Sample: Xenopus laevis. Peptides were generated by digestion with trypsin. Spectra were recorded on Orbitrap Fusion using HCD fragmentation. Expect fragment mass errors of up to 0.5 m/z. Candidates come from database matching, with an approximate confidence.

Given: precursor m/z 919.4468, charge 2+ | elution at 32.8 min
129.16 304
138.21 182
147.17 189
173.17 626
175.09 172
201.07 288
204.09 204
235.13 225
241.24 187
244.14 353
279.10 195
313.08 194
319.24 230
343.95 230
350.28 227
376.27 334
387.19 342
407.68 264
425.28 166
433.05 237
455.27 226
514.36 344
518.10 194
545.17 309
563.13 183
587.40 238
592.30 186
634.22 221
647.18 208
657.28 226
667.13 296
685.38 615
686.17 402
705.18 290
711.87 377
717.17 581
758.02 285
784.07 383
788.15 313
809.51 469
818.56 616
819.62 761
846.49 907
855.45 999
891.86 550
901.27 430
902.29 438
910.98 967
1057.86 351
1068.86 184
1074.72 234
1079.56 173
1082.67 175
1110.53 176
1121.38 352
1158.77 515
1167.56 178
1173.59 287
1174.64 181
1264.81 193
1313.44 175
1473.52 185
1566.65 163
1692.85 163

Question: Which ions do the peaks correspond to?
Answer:
m/z 147.17: y1 +K
m/z 204.09: y2 +G
m/z 319.24: y3 +D
m/z 717.17: y6 +RNK
m/z 1173.59: y10
m/z 587.40: y10^2
m/z 1566.65: y13 +DMF
m/z 784.07: y13^2
m/z 819.62: y14^2 +A
m/z 201.07: b2 +SI
m/z 387.19: b4 +AD
m/z 518.10: b5 +M
m/z 1121.38: b10
m/z 846.49: b15^2
m/z 129.16: y1-18
m/z 647.18: b6-18
m/z 173.17: a2
m/z 244.14: a3
m/z 1174.64: y10 isotope

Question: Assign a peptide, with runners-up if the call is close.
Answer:
1) SIADMFVNQDRNKDGK (0.99)

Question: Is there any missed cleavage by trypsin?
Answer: n = 2; after R11 and K13.

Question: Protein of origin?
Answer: peptidylprolyl isomerase (fkbp10.L, Q9I8P8), residues 528 to 543; it is shared, with other genes numbering 2.

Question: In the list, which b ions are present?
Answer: b2, b4, b5, b10 and b15.

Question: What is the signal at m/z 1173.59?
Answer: The ion observed at m/z 1173.59 is y10. It represents the last 10 residues (VNQDRNKDGK), charge 1+.